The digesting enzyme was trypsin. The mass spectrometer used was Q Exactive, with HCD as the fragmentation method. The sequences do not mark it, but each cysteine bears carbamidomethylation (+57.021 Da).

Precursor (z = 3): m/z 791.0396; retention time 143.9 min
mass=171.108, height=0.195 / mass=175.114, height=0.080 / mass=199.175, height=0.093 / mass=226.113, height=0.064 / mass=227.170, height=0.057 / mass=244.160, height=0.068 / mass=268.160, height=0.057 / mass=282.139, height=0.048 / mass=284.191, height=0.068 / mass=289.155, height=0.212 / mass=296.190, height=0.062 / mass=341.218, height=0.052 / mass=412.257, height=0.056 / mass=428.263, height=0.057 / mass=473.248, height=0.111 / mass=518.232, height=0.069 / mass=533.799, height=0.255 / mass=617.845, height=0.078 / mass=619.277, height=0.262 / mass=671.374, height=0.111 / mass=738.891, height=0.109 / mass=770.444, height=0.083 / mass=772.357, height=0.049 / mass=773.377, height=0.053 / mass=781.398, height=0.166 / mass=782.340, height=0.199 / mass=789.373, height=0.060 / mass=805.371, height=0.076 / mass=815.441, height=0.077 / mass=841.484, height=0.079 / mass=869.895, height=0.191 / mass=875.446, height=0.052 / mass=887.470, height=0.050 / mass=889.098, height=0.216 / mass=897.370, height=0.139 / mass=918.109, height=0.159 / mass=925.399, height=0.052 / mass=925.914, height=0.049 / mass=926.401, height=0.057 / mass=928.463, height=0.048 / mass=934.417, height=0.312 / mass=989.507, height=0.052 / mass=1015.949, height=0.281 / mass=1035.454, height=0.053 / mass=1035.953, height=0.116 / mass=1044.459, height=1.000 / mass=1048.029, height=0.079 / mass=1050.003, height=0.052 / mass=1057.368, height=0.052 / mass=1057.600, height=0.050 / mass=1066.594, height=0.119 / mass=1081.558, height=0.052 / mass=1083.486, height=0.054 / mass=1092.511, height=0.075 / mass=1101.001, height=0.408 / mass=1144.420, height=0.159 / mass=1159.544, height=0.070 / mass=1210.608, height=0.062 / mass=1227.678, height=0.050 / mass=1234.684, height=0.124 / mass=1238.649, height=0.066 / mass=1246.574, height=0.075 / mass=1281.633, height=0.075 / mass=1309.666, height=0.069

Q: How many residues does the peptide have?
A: Number of residues: 20.

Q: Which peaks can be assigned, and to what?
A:
518.232: y4
619.277: y5 +T
782.340: y6 +Y
897.370: y7 +D
1144.420: y9 +SC
805.371: y13++
869.895: y14++ +E
934.417: y15++ +E
1015.949: y16++ +Y
1044.459: y17++ +G
1101.001: y18++ +L
341.218: b4
1227.678: b11
925.399: y15-H2O++
925.914: y15-NH3++
1035.454: y17-H2O++
1035.953: y17-NH3++

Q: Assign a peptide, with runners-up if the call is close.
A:
* GILGYEERPLVSCDYTNDNR (high, 99%)

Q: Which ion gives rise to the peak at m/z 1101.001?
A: m/z 1101.001 represents y18++, namely the last 18 residues (LGYEERPLVSCDYTNDNR), charge 2+.

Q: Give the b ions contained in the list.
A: b4 and b11.

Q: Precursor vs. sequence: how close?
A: Theoretical m/z = 791.0376, thus error = +2.5 ppm.

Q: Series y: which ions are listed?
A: y4, y5, y6, y7, y9, y13, y14, y15, y16, y17 and y18.